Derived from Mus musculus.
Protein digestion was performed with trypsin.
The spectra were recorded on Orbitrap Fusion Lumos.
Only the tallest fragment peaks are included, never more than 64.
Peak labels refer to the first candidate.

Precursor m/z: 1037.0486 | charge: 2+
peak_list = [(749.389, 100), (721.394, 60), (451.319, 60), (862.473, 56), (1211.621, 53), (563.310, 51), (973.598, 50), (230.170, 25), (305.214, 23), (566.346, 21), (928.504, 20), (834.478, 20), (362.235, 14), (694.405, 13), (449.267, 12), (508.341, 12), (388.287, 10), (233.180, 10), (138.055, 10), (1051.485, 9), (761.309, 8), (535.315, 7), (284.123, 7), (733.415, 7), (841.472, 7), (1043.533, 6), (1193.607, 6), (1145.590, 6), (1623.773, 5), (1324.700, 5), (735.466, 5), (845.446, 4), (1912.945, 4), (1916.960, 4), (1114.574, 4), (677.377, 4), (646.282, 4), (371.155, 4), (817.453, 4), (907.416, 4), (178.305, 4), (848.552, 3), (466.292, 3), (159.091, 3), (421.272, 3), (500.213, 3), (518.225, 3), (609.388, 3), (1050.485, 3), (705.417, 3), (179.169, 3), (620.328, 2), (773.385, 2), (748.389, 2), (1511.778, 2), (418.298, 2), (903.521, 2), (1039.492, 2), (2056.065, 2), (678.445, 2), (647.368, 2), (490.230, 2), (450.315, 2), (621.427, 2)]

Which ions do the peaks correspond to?
451.319	y1
566.346	y2
694.405	y3
841.472	y4
928.504	y5
1043.533	y6
1114.574	y7
1211.621	y8
1324.700	y9
362.235	b1
449.267	b2
563.310	b3
749.389	b4
862.473	b5
1145.590	b8
677.377	y3-NH3
1193.607	y8-H2O
845.446	b5-NH3
421.272	a2
535.315	a3
721.394	a4
834.478	a5
284.123	internal PAD
371.155	internal PADS
518.225	internal PADSF
646.282	internal PADSFQ
159.091	Imm-W
305.214	cleaved tag

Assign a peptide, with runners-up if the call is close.
(+304.21)-GSNWIPADSFQDK(+304.21) (very strong)

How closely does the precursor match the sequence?
Calculated m/z 1037.0485 implies an error of +0.1 ppm.